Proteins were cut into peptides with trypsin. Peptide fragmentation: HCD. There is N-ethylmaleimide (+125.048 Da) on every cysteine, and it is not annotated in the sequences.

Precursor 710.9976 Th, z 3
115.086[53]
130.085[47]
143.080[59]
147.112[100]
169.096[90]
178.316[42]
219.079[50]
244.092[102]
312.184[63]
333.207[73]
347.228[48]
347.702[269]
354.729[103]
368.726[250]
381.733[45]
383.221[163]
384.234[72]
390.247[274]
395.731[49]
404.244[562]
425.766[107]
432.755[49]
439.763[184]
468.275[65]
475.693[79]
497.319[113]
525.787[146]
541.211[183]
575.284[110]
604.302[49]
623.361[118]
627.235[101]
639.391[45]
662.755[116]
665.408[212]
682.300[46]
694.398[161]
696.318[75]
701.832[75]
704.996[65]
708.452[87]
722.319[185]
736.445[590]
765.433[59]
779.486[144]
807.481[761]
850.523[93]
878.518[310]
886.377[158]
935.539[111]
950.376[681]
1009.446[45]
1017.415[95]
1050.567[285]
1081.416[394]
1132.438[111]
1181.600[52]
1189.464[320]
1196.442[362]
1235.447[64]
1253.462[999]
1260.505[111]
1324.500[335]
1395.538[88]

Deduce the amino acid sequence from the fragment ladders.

Precursor at m/z 710.9976 and 3+, hence neutral mass 2129.971 Da.

In the y series, reading runs from the C-terminus and begins at water plus a proton (19.018):
y1 147.112: +128.094 = K
y3 347.228: +200.116 = possibly L/I + S, or T + V (order not shown)
y4 575.284: +228.056 = C(+125.05)
y5 722.319: +147.035 = M(+15.99)
y6 950.376: +228.057 = C(+125.05)
y7 1081.416: +131.040 = M
y8 1196.442: +115.026 = D
y9 1253.462: +57.020 = G
y10 1324.500: +71.038 = A
y11 1395.538: +71.038 = A
Mass difference, last y ion to MH+: 735.44 = a gap of unknown composition

The b-ion series, read from the N-terminus, with a start of 1.007 (one proton):
b(n) 384.234: +383.227 = a gap of unknown composition
b(n) 497.319: +113.085 = L/I
b(n) 665.408: +168.089 = possibly A + P (order not shown)
b(n) 736.445: +71.037 = A
b(n) 807.481: +71.036 = A
b(n) 878.518: +71.037 = A
b(n) 935.539: +57.021 = G
b(n) 1050.567: +115.028 = D
b(n) 1181.600: +131.033 = M

Reading, N- to C-terminus: [383.227 Da]L[168.089 Da]AAAGDMCM[Oxidation]C[200.116 Da]K (unresolved stretches are given as masses). L = Leu or Ile.

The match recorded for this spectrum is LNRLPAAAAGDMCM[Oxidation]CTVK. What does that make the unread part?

- LNR: calculated 383.228, observed 383.227
- PA: calculated 168.090, observed 168.089
- TV: calculated 200.116, observed 200.116
The whole peptide comes to 2129.973 Da, against 2129.971 measured.

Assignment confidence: 99%
Peak assignments:
ion	m/z
y1	147.112
y3	347.228
y4	575.284
y5	722.319
y6	950.376
y6^2	475.693
y7	1081.416
y7^2	541.211
y8	1196.442
y9	1253.462
y9^2	627.235
y10	1324.500
y10^2	662.755
y11	1395.538
y17^2	1009.446
b3	384.234
b4	497.319
b6	665.408
b6^2	333.207
b7	736.445
b7^2	368.726
b8	807.481
b8^2	404.244
b9	878.518
b9^2	439.763
b10	935.539
b10^2	468.275
b11	1050.567
b11^2	525.787
b12	1181.600
y1-NH3	130.085
y6-CH4SO	886.377
y7-CH4SO	1017.415
y8-CH4SO	1132.438
y9-CH4SO	1189.464
y9-H2O	1235.447
y10-CH4SO	1260.505
b8-NH3^2	395.731
a7	708.452
a8	779.486
a9	850.523
prec-H2O^3	704.996
AA-CO internal	115.086
AA internal	143.080
PA internal	169.096
AGD internal	244.092